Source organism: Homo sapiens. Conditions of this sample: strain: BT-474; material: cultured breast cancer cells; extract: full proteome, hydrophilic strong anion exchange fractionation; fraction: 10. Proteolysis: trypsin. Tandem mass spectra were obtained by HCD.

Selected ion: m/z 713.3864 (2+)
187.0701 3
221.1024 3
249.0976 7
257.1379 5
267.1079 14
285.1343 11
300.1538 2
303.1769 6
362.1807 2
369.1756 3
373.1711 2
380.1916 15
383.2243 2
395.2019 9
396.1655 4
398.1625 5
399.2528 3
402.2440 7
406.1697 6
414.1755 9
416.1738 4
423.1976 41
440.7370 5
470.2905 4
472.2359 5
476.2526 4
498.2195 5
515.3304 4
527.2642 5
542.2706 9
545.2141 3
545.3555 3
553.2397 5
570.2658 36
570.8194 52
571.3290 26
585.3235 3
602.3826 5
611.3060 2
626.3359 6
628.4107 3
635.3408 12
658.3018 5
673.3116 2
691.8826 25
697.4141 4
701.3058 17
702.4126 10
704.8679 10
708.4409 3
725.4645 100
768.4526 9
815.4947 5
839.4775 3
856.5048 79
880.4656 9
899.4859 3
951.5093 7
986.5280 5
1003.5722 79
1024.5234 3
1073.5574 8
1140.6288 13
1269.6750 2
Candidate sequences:
#1 (+43.01)-IEHFMPLLVQR - 99%
Chemical formula: C65H104N18O16S | Theoretical neutral mass: 1424.7598 Da | Mass error: -1.1 ppm | Intensity explained: 72% | Bond coverage: 10 of 10 | Protein: AP-1 complex subunit mu-2 (AP1M2, Q9Y6Q5) | Residues: 30-40 | Order not shown by the fragments: none
Peak identities: y2 +QR at 303.1769 | y3 +V at 402.2440 | y4 +L at 515.3304 | y5 +L at 628.4107 | y6 +P at 725.4645 | y7 +M at 856.5048 | y8 +F at 1003.5722 | y9 +H at 1140.6288 | y9++ at 570.8194 | y10 +E at 1269.6750 | y10++ at 635.3408 | b3 +(+43.01)-IEH at 423.1976 | b4 +F at 570.2658 | b5 +M at 701.3058 | b8 +PLL at 1024.5234 | b10++ +VQ at 626.3359 | y6-NH3 at 708.4409 | y7-NH3 at 839.4775 | a3 at 395.2019 | a4 at 542.2706 | a5 at 673.3116 | p-NH3++ at 704.8679 | int. EH-H2O at 249.0976 | int. HF-CO at 257.1379 | int. EH at 267.1079 | int. HF at 285.1343 | int. EHF-H2O at 396.1655 | int. EHF at 414.1755 | int. HFM at 416.1738 | int. EHFM at 545.2141